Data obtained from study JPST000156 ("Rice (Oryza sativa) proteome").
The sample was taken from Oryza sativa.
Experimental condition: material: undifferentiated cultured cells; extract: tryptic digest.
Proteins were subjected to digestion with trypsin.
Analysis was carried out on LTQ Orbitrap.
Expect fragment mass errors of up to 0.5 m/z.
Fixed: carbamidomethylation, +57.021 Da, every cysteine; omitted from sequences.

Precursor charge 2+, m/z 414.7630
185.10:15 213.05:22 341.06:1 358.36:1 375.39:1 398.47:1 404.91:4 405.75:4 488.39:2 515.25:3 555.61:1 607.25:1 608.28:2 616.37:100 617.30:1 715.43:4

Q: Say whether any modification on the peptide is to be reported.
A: No, none to report.

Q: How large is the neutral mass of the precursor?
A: 827.511 Da [(m/z − 1.00728) × 2].

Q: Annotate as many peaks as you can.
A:
y4: 488.39
y6: 616.37
y7: 715.43
b2: 213.05
a2: 185.10
prec-H2O++: 405.75
y6 isotope: 617.30

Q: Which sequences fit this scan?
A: LVGAIVEK - confident

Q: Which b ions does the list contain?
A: b2.